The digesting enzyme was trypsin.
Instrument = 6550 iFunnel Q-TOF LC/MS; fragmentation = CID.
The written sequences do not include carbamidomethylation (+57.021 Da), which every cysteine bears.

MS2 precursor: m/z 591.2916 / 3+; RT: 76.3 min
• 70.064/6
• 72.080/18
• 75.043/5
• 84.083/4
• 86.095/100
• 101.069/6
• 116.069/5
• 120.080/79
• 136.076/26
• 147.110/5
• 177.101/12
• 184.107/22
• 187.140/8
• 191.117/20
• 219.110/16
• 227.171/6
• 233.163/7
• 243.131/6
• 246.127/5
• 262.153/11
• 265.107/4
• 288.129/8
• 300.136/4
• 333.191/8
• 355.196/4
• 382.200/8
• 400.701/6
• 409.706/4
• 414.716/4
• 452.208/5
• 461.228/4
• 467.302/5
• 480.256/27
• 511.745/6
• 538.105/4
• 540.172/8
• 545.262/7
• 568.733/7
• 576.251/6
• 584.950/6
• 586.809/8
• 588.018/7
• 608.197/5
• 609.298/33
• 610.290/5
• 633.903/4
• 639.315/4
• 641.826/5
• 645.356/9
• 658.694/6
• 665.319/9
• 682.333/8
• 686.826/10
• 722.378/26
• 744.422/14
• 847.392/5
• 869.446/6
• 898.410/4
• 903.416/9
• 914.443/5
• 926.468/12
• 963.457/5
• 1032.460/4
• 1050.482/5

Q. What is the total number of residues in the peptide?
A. Residues: 16.

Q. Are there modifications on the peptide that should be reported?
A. Negative.

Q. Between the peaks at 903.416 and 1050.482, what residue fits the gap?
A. It works out to 147.066, which fits phenylalanine (F) (residue mass 147.068).

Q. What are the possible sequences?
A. QTGLPEGYGFIEFASR
ID confidence: secure

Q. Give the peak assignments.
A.
- imm(P), 70.064
- imm(L/I), 86.095
- a1, 101.069
- imm(F), 120.080
- imm(Y), 136.076
- int FA-CO, 191.117
- int FA, 219.110
- int IE, 243.131
- y2, 262.153
- y3, 333.191
- y4, 480.256
- y9++, 545.262
- y5, 609.298
- b7-H2O, 665.319
- y12++, 686.826
- y6, 722.378
- y7, 869.446
- b9, 903.416
- y8, 926.468
- b10-H2O, 1032.460
- b10, 1050.482

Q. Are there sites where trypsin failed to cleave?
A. None.

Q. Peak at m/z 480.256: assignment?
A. That's y4 at m/z 480.256, in other words the last 4 residues (FASR), charge 1+.

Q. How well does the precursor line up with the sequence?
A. Computed m/z 591.2932, giving -2.7 ppm error.